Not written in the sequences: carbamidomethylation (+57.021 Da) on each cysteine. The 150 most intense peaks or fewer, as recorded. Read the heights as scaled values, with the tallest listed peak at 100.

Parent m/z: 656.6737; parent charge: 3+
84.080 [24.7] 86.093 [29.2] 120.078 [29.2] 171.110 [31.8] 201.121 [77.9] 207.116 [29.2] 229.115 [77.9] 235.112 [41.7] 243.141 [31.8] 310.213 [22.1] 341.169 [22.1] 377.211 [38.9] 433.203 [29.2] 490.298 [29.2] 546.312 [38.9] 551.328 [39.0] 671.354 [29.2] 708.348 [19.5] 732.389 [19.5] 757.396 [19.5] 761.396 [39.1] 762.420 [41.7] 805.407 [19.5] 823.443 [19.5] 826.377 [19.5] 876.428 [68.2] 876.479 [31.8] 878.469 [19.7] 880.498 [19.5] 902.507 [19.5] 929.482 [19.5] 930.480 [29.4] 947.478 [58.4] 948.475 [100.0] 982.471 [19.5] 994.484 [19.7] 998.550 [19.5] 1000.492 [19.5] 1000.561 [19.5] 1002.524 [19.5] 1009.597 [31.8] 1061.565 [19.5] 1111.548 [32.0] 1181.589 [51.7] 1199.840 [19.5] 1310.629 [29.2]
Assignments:
m/z 761.396: y7
m/z 876.428: y8
m/z 947.478: y9
m/z 1181.589: y11
m/z 229.115: b2
m/z 433.203: b4
m/z 201.121: a2
m/z 84.080: imm(K-NH3)
m/z 86.093: imm(L/I)
m/z 120.078: imm(F)
Plausible peptides:
1. DIFGLLQAYADGVDLTEK (prob. 90%)
Theoretical neutral mass: 1966.9888 Da; Precursor mass error: +5.3 ppm; Share of listed intensity explained: 33%; Cleavages seen: 6 of 17; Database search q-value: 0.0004; Protein: Arf-GAP with SH3 domain, ANK repeat and PH domain-containing protein 2 (ASAP2, O43150); Residues: 558-575; Protein's organism: Homo sapiens

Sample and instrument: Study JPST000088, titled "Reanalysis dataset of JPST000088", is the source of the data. The sample material stems from Homo sapiens. Protease used: trypsin. Note that the instrument was TripleTOF 5600.